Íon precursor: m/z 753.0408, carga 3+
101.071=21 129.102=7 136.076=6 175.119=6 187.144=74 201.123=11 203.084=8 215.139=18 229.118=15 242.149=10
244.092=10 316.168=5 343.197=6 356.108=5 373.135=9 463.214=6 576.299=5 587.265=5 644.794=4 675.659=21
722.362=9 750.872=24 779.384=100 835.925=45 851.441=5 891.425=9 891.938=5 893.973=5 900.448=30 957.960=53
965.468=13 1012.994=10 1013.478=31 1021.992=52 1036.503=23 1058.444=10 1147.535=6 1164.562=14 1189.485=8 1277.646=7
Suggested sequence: TIQDELGGGGQEQEIEELRR (highly likely)
Modifications: none
Precursor mass error: +1.0 ppm
Matched intensity: 71%
Precursor neutral mass: 2256.101 Da
Order taken from the database: T1-I2, G9-R19
Fragment matches:
mz,ion
779.384,y14++
187.144,a2+
957.960,y17++
1021.992,y18++
835.925,y15++
1013.478,y18-NH3++
900.448,y16++
750.872,y13++
101.071,Q immonium
215.139,b2+
242.149,int IQ
244.092,int QD
722.362,y12++
373.135,int QDE
175.119,y1+
343.197,b3+
891.938,y16-NH3++
587.265,b5+

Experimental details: The study asks how gut Bacteroides and Parabacteroides hosts adapt to persistent phage infection (crAss-like and other phages), allowing phage and host to coexist. Four phage-host pairs were serially co-cultured with phage, or without phage as controls, for 5 days in FAB medium, with 4 biological replicates each. Cell pellets and culture supernatants were collected at mid-log phase on day 5 for proteomics. The enzyme used for digestion was trypsin. How were the spectra acquired? On Orbitrap Exploris 480, using HCD.